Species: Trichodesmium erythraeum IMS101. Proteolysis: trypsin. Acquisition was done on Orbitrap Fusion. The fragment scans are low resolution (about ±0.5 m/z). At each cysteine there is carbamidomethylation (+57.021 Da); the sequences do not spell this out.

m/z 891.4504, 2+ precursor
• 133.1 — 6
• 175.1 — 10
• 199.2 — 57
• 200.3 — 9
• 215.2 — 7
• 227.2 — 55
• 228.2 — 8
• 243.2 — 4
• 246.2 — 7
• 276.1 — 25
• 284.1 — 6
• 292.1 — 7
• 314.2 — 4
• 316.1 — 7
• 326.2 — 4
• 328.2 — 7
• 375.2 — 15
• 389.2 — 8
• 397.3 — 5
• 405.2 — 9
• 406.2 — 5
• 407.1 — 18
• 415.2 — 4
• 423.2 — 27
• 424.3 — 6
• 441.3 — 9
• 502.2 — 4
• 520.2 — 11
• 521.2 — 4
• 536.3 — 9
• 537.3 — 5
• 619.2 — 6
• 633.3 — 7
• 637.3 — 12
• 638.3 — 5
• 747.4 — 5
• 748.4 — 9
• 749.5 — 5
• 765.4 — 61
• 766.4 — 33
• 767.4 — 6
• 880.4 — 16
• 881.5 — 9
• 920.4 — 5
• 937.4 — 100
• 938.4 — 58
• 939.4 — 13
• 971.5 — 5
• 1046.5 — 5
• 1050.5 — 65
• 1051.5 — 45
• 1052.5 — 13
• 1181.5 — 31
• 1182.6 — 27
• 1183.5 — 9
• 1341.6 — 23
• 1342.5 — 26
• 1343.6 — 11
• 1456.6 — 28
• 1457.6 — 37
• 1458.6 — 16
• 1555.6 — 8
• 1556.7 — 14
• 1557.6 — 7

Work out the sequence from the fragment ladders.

Precursor record: m/z 891.4504 | charge 2+ | neutral mass 1780.886 Da.

Here is the y series, read from the C-terminus and starting from water plus a proton (19.018):
y1 175.1: +156.1 = R
y2 276.1: +101.0 = T
y4 536.3: +260.2 = a gap (could be E + M, or F + L/I, or L/I + M(+15.99), or P + Y, in either order)
y5 637.3: +101.0 = T
y6 765.4: +128.1 = K/Q
y7 880.4: +115.0 = D
y8 937.4: +57.0 = G
y9 1050.5: +113.1 = L/I
y10 1181.5: +131.0 = M
y11 1341.6: +160.1 = C(+57.02)
y12 1456.6: +115.0 = D
y13 1555.6: +99.0 = V
What remains between the final y ion and the whole peptide (MH+)? 226.3 = a gap (could be E + P, or L/I + L/I, in either order)

We read the b series from the N-terminus, starting from a proton (1.007):
b2 227.2: +226.2 = a gap (could be E + P, or L/I + L/I, in either order)
b3 326.2: +99.0 = V
b4 441.3: +115.1 = D

What the steps support is (226.2 Da)VDCMLGD(K/Q)T(260.2 Da)TR; they leave the rest open. L = Leu or Ile.

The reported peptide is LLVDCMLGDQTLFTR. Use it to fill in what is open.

LL accounts for the 226.2 gap (calc. 226.168).
LF accounts for the 260.2 gap (calc. 260.152).
Its calculated mass is 1780.885 Da, and the precursor gives 1780.886.

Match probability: 0.99
Explained peaks: y1 (175.1), a2 (199.2), b2 (227.2), y2 (276.1), b3 (326.2), y3-H2O (405.2), y3 or b4-H2O (423.2), b4 (441.3), y4 (536.3), y5-H2O (619.2), y5 (637.3), y5 M+1 (638.3), y6-H2O (747.4), y6-NH3 (748.4), y6-NH3 M+1 (749.5), y6 (765.4), y6 M+1 (766.4), y7 (880.4), y7 M+1 (881.5), y8-NH3 (920.4), y8 (937.4), y8 M+1 (938.4), y9 (1050.5), y9 M+1 (1051.5), y10 (1181.5), y10 M+1 (1182.6), y11 (1341.6), b12-NH3 (1342.5), b12-NH3 M+1 (1343.6), y12 (1456.6), y13 (1555.6)